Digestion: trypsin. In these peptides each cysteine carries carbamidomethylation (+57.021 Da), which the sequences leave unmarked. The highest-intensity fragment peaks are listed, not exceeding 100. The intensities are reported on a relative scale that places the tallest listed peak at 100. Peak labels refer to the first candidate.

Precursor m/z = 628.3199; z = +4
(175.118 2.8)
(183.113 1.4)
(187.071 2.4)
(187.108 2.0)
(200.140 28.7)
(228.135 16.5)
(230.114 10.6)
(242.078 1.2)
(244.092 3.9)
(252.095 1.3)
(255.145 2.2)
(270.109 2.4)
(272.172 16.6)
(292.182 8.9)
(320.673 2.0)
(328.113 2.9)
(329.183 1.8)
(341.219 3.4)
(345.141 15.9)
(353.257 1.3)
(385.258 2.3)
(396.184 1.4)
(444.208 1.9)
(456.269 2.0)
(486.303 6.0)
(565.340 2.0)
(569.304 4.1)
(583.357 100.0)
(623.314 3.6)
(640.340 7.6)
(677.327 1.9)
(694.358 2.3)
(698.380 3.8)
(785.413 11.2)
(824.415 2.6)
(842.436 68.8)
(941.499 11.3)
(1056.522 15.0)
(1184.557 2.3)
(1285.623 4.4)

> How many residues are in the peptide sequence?
The peptide is 25 residues long.

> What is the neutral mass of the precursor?
From (m/z − 1.00728) × 4 we get 2509.250 Da.

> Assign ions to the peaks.
175.118 → y1+
187.071 → internal-GE
200.140 → a2+
228.135 → b2+
230.114 → internal-TQ
244.092 → internal-QD
255.145 → y2-NH3+
272.172 → y2+
292.182 → y5++
329.183 → internal-VTQ
341.219 → b3+
345.141 → internal-TQD
385.258 → y3+
444.208 → internal-VTQD
486.303 → y4+
565.340 → y5-H2O+
569.304 → b5+
583.357 → y5+
623.314 → b6-NH3+
640.340 → b6+
694.358 → b7-NH3+
698.380 → y6+
785.413 → y7+
824.415 → y8-H2O+
842.436 → y8+
941.499 → y9+
1056.522 → y10+
1285.623 → y12+

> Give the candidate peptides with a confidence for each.
NILNNAAGETAGVTQDVGSDPTLPR (0.99)

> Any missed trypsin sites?
None present.